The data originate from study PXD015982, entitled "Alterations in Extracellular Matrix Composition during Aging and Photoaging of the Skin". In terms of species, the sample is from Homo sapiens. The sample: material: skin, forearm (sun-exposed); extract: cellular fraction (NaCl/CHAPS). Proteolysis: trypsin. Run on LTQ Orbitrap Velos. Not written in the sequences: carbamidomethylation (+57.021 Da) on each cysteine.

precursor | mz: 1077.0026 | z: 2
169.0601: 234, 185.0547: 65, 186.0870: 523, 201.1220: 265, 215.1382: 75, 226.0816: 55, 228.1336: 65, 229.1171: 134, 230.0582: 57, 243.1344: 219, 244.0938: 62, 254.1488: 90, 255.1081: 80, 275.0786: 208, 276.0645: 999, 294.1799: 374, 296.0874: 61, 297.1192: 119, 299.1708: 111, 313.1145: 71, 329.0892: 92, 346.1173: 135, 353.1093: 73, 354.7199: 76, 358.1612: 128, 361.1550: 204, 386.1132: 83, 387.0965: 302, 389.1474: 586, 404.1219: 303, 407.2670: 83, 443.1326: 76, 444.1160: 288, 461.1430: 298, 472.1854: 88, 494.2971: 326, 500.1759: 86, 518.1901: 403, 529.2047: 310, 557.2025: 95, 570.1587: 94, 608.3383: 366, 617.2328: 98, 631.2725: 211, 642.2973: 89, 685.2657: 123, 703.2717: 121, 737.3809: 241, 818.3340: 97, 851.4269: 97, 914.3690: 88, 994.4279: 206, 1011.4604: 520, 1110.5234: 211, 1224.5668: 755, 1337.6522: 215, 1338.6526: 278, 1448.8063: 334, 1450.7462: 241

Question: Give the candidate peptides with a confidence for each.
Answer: GQCDLELINVCNENSLFK
Estimated probability: 0.99

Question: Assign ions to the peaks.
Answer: 276.06 (internal CD); 1224.57 (y10); 389.15 (internal CDL); 186.09 (b2); 1011.46 (y8); 518.19 (internal CDLE); 294.18 (y2); 608.34 (y5); 494.30 (y4); 404.12 (internal QCD); 461.14 (b4); 444.12 (b4-17); 1338.65 (y11 13C); 201.12 (internal SL); 737.38 (y6); 1450.75 (y12); 169.06 (b2-17); 243.13 (internal LE); 1337.65 (y11); 1110.52 (y9); 275.08 (internal CN); 994.43 (y8-17); 346.12 (b3); 229.12 (internal DL); 358.16 (internal DLE); 685.27 (b6-18); 703.27 (b6); 851.43 (y7); 557.20 (b5-17); 329.09 (b3-17); 407.27 (y3); 443.13 (b4-18); 215.14 (internal LE-28); 228.13 (internal IN); 244.09 (internal NE); 226.08 (internal NE-18)

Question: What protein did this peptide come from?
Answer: Clathrin heavy chain 1 (CLTC, Q00610), residues 924 to 941.

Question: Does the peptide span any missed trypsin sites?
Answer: The peptide contains none.

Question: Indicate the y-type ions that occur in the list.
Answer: y2, y3, y4, y5, y6, y7, y8, y9, y10, y11 and y12.